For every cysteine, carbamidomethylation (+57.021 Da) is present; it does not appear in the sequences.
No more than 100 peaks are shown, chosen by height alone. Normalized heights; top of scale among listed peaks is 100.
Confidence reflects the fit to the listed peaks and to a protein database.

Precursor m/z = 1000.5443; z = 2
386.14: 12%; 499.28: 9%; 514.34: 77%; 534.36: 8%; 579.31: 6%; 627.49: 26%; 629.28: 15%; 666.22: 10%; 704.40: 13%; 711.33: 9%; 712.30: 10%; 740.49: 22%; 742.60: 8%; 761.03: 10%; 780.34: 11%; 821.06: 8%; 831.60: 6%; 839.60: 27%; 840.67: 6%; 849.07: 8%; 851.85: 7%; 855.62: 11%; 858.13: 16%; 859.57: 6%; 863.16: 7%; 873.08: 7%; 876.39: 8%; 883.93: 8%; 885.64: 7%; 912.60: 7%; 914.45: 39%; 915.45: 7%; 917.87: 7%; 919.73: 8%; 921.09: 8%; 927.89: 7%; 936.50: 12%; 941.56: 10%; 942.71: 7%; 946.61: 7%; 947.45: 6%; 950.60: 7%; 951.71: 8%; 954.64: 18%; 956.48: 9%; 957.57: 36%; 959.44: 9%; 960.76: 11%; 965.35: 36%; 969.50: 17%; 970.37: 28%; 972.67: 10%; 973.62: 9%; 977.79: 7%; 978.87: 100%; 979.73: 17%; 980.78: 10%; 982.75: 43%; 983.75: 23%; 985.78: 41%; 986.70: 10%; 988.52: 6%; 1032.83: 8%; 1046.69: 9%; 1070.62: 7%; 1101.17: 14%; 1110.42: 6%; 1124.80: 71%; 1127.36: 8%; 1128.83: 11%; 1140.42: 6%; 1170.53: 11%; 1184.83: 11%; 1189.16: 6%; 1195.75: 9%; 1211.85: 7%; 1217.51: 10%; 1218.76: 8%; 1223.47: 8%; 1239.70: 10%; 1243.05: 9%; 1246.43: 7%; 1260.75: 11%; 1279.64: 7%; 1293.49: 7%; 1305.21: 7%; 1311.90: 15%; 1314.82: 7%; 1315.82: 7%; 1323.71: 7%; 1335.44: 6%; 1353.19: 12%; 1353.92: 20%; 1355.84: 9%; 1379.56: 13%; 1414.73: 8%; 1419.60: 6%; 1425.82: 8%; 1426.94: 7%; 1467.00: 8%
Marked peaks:
  514.34 y5
  627.49 y6 +I
  740.49 y7 +L
  839.60 y8 +V
  954.64 y9 +D
  1124.80 y11 +GL
  1239.70 y12 +D
  1353.92 y13 +N
  1467.00 y14 +L
  858.13 y16^2 +FT
  914.45 y17^2 +L
  534.36 b4
  876.39 b7 +LND
  1046.69 b9 +GL
  1260.75 b11 +DV
  859.57 b7-NH3
  1355.84 b12-H2O
  840.67 y8 isotope
Proposed sequence: [+43.0058]-ELFTLNDGLDVLIPRGGK
Probability correct: 85%
Next best: something unlisted, probability 15%
Monoisotopic mass: 1999.0738 Da
Precursor mass error: +0.1 ppm
Organism: Bacillus subtilis
Neutral mass: 1999.074 Da

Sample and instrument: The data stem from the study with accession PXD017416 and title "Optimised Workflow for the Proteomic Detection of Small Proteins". This one is from Bacillus subtilis subsp. subtilis str. 168. Sample conditions: strain: 168 trp+; material: cells; extract: Lys-C digest; method: LTQ Orbitrap Elite, CID. These are CID spectra. Expect fragment mass errors of up to 0.5 m/z.